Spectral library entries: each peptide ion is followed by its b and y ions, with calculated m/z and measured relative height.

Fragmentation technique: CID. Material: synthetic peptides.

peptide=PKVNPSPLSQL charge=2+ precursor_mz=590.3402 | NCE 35
1082.620 (19) [y10]  1048.579 (61) [b10]  954.525 (71) [y9]  920.520 (322) [b9]  855.457 (101) [y8]  833.488 (493) [b8]  741.414 (431) [y7]  720.404 (27) [b7]  644.361 (74) [y6]  623.351 (419) [b6]
557.329 (580) [y5]  536.319 (85) [b5]  524.793 (999) [b10²⁺]  460.764 (150) [b9²⁺]  460.277 (150) [y4]  439.266 (248) [b4]  417.248 (75) [b8²⁺]  360.706 (29) [b7²⁺]  347.193 (113) [y3]  325.223 (112) [b3]
312.179 (20) [b6²⁺]  268.663 (1) [b5²⁺]  260.160 (62) [y2]  226.155 (94) [b2]

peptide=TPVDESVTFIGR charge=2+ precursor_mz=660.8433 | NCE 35
1219.632 (12) [y11]  1146.568 (15) [b11]  1122.579 (360) [y10]  1089.546 (85) [b10]  1023.511 (879) [y9]  976.462 (32) [b9]  908.484 (437) [y8]  829.394 (48) [b8]  779.441 (691) [y7]  728.346 (104) [b7]
692.409 (398) [y6]  629.278 (103) [b6]  610.320 (655) [y11²⁺]  593.341 (999) [y5]  561.793 (53) [y10²⁺]  542.246 (240) [b5]  512.259 (16) [y9²⁺]  492.293 (418) [y4]  454.745 (1) [y8²⁺]  413.203 (265) [b4]
390.224 (2) [y7²⁺]  345.224 (179) [y3]  298.176 (204) [b3]  232.140 (173) [y2]  199.108 (42) [b2]

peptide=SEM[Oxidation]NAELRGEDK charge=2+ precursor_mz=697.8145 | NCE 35
1248.516 (380) [b11]  1178.547 (54) [y10]  1133.489 (633) [b10]  1031.512 (174) [y9]  1004.447 (26) [b9]  947.425 (182) [b8]  917.469 (229) [y8]  846.432 (320) [y7]  791.324 (20) [b7]  717.389 (494) [y6]
678.240 (140) [b6]  654.298 (93) [y11²⁺]  624.762 (133) [b11²⁺]  604.305 (255) [y5]  589.777 (999) [y10²⁺]  567.248 (19) [b10²⁺]  549.197 (135) [b5]  478.160 (40) [b4]  474.216 (19) [b8²⁺]  459.238 (36) [y8²⁺]
448.204 (179) [y4]  423.719 (13) [y7²⁺]  391.182 (6) [y3]  364.117 (43) [b3]  359.198 (5) [y6²⁺]  262.140 (504) [y2]  217.082 (32) [b2]

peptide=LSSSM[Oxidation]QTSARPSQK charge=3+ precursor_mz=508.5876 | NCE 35
1249.584 (1) [b12]  1149.568 (1) [y10]  1065.499 (1) [b10]  1002.533 (1) [y9]  874.474 (1) [y8]  838.361 (1) [b8]  773.426 (1) [y7]  751.329 (2) [b7]  705.836 (451) [y13²⁺]  686.394 (2) [y6]
662.320 (999) [y12²⁺]  650.281 (4) [b6]  625.296 (2) [b12²⁺]  618.804 (130) [y11²⁺]  615.357 (3) [y5]  581.780 (1) [b11²⁺]  575.288 (58) [y10²⁺]  533.253 (3) [b10²⁺]  522.223 (2) [b5]  501.770 (43) [y9²⁺]
459.256 (18) [y4]  437.741 (20) [y8²⁺]  387.217 (18) [y7²⁺]  375.187 (2) [b4]  362.203 (1) [y3]  343.701 (2) [y6²⁺]  308.182 (1) [y5²⁺]  288.155 (2) [b3]  275.171 (1) [y2]  230.132 (1) [y4²⁺]
201.123 (62) [b2]  147.113 (1) [y1]

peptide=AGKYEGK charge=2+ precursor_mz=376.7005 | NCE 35
681.357 (103) [y6]  624.335 (271) [y5]  606.288 (206) [b6]  549.267 (999) [b5]  496.240 (676) [y4]  420.224 (134) [b4]  341.182 (352) [y6²⁺]  333.177 (130) [y3]  312.671 (232) [y5²⁺]  275.137 (4) [b5²⁺]
257.161 (86) [b3]  204.134 (872) [y2]  147.113 (69) [y1]  129.066 (535) [b2]

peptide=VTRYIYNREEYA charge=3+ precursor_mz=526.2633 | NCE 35
1220.558 (1) [y9]  944.411 (22) [y7]  910.478 (1) [b7]  796.435 (9) [b6]  781.348 (59) [y6]  744.367 (999) [b11²⁺]  739.357 (32) [y11²⁺]  688.833 (43) [y10²⁺]  667.305 (16) [y5]  662.836 (828) [b10²⁺]
633.372 (39) [b5]  598.315 (66) [b9²⁺]  533.793 (50) [b8²⁺]  529.251 (1) [y8²⁺]  520.288 (13) [b4]  511.203 (30) [y4]  472.709 (35) [y7²⁺]  455.743 (11) [b7²⁺]  398.721 (28) [b6²⁺]  391.177 (7) [y6²⁺]
382.161 (8) [y3]  357.224 (3) [b3]  317.190 (21) [b5²⁺]  260.648 (1) [b4²⁺]  253.118 (128) [y2]  201.123 (3) [b2]

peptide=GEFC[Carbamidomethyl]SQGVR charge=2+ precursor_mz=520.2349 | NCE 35
865.351 (144) [b8]  853.398 (199) [y7]  766.282 (23) [b7]  709.261 (89) [b6]  706.330 (283) [y6]  581.202 (35) [b5]  546.299 (256) [y5]  494.170 (118) [b4]  491.724 (12) [y8²⁺]  459.267 (84) [y4]
427.203 (999) [y7²⁺]  353.669 (14) [y6²⁺]  334.140 (77) [b3]  331.209 (191) [y3]  274.187 (38) [y2]  187.071 (53) [b2]  175.119 (87) [y1]

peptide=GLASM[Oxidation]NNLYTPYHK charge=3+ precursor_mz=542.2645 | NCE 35
1149.569 (1) [y9]  1081.498 (2) [b10]  1035.526 (1) [y8]  980.451 (4) [b9]  921.483 (2) [y7]  817.387 (13) [b8]  808.399 (50) [y6]  784.382 (1) [y13²⁺]  739.840 (8) [b13²⁺]  727.840 (999) [y12²⁺]
704.303 (14) [b7]  692.322 (379) [y11²⁺]  648.806 (65) [y10²⁺]  645.336 (48) [y5]  590.260 (2) [b6]  575.288 (33) [y9²⁺]  544.288 (3) [y4]  518.267 (12) [y8²⁺]  476.217 (8) [b5]  447.235 (4) [y3]
404.703 (11) [y6²⁺]  329.182 (7) [b4]  323.171 (7) [y5²⁺]  284.172 (4) [y2]  272.648 (7) [y4²⁺]  242.150 (27) [b3]  224.121 (1) [y3²⁺]  171.113 (40) [b2]

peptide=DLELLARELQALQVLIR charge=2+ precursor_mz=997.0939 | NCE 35
1819.069 (60) [b16]  1705.985 (29) [b15]  1636.027 (1) [y14]  1592.901 (34) [b14]  1522.943 (1) [y13]  1493.832 (27) [b13]  1409.859 (4) [y12]  1365.774 (44) [b12]  1338.822 (9) [y11]  1252.690 (42) [b11]
1182.720 (118) [y10]  1181.652 (44) [b10]  1053.678 (120) [y9]  1053.594 (120) [b9]  940.594 (224) [y8]  940.510 (224) [b8]  939.580 (999) [y16²⁺]  910.038 (2) [b16²⁺]  883.038 (18) [y15²⁺]  853.496 (5) [b15²⁺]
818.517 (320) [y14²⁺]  812.535 (62) [y7]  811.467 (37) [b7]  796.954 (39) [b14²⁺]  761.975 (21) [y13²⁺]  747.420 (7) [b13²⁺]  741.498 (33) [y6]  705.433 (23) [y12²⁺]  683.390 (13) [b12²⁺]  669.914 (8) [y11²⁺]
655.366 (11) [b6]  628.414 (33) [y5]  626.848 (59) [b11²⁺]  591.864 (16) [y10²⁺]  591.330 (16) [b10²⁺]  584.329 (11) [b5]  527.343 (6) [y9²⁺]  527.301 (6) [b9²⁺]  500.355 (14) [y4]  471.245 (22) [b4]
401.287 (11) [y3]  358.161 (20) [b3]  288.203 (1) [y2]

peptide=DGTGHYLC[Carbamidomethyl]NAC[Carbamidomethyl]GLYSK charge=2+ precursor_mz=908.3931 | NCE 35
1700.752 (1) [y15]  1669.673 (20) [b15]  1643.730 (1) [y14]  1582.641 (110) [b14]  1542.683 (11) [y13]  1485.661 (19) [y12]  1419.578 (170) [b13]  1348.602 (372) [y11]  1306.494 (42) [b12]  1249.472 (82) [b11]
1185.539 (464) [y10]  1089.442 (121) [b10]  1072.455 (426) [y9]  1018.405 (56) [b9]  912.424 (21) [y8]  850.880 (999) [y15²⁺]  822.369 (113) [y14²⁺]  798.381 (95) [y7]  791.824 (15) [b14²⁺]  771.845 (179) [y13²⁺]
744.331 (265) [b7]  743.334 (231) [y12²⁺]  727.344 (183) [y6]  710.293 (42) [b13²⁺]  674.805 (5) [y11²⁺]  653.751 (29) [b12²⁺]  631.247 (238) [b6]  625.240 (8) [b11²⁺]  593.273 (5) [y10²⁺]  567.314 (113) [y5]
545.225 (7) [b10²⁺]  536.731 (17) [y9²⁺]  510.292 (29) [y4]  509.706 (3) [b9²⁺]  468.184 (107) [b5]  456.716 (4) [y8²⁺]  397.208 (146) [y3]  331.125 (12) [b4]

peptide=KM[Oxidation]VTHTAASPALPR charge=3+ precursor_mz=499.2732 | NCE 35
1020.559 (3) [y10]  943.467 (47) [b9]  883.500 (24) [y9]  856.435 (23) [b8]  785.397 (14) [b7]  782.452 (152) [y8]  714.360 (17) [b6]  711.415 (357) [y7]  684.359 (266) [y13²⁺]  640.378 (289) [y6]
613.313 (140) [b5]  610.841 (25) [y12²⁺]  561.307 (12) [y11²⁺]  556.282 (31) [b11²⁺]  553.346 (613) [y5]  520.763 (15) [b10²⁺]  510.783 (15) [y10²⁺]  476.254 (17) [b4]  472.237 (999) [b9²⁺]  456.293 (91) [y4]
442.253 (55) [y9²⁺]  428.721 (405) [b8²⁺]  393.202 (215) [b7²⁺]  391.730 (2) [y8²⁺]  385.256 (83) [y3]  375.206 (25) [b3]  357.684 (231) [b6²⁺]  356.211 (4) [y7²⁺]  320.692 (57) [y6²⁺]  307.160 (60) [b5²⁺]
277.176 (259) [y5²⁺]  276.138 (20) [b2]  272.172 (34) [y2]  193.132 (1) [y3²⁺]  188.107 (1) [b3²⁺]  175.119 (12) [y1]

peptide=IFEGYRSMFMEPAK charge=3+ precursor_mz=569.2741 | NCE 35
1391.612 (1) [b11]  1131.529 (3) [b9]  984.461 (4) [b8]  940.427 (5) [y8]  853.420 (6) [b7]  853.395 (6) [y7]  796.865 (248) [y13²⁺]  780.355 (7) [b13²⁺]  766.388 (6) [b6]  723.331 (999) [y12²⁺]
722.354 (40) [y6]  696.310 (7) [b11²⁺]  658.810 (214) [y11²⁺]  630.299 (23) [y10²⁺]  610.287 (5) [b5]  575.286 (11) [y5]  548.768 (24) [y9²⁺]  492.734 (24) [b8²⁺]  470.717 (8) [y8²⁺]  447.224 (5) [b4]
444.245 (6) [y4]  427.214 (2) [b7²⁺]  427.201 (2) [y7²⁺]  390.202 (18) [b3]  383.698 (5) [b6²⁺]  361.681 (4) [y6²⁺]  315.203 (9) [y3]  288.147 (2) [y5²⁺]  261.160 (94) [b2]  222.626 (1) [y4²⁺]
218.150 (1) [y2]

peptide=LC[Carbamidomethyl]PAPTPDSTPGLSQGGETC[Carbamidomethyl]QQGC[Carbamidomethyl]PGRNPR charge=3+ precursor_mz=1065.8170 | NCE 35
1765.806 (1) [b18]  1673.723 (3) [y15]  1579.742 (1) [b16]  1522.721 (2) [b15]  1462.640 (999) [b28²⁺]  1430.638 (1) [y12]  1394.662 (1) [b14]  1307.630 (4) [b13]  1278.569 (134) [y24²⁺]  1129.013 (8) [y21²⁺]
1078.490 (11) [y20²⁺]  1041.501 (9) [y9]  1040.472 (10) [b10]  1001.453 (2) [y18²⁺]  944.910 (15) [y17²⁺]  939.424 (2) [b9]  913.442 (39) [y8]  901.394 (4) [y16²⁺]  837.365 (12) [y15²⁺]  808.854 (3) [y14²⁺]
780.344 (1) [y13²⁺]  737.365 (1) [b7]  715.822 (3) [y12²⁺]  696.390 (3) [y6]  665.299 (3) [y11²⁺]  640.312 (10) [b6]  599.337 (5) [y5]  585.283 (1) [y10²⁺]  539.265 (1) [b5]  521.254 (2) [y9²⁺]
442.212 (51) [b4]  371.175 (3) [b3]  348.699 (6) [y6²⁺]  300.172 (1) [y5²⁺]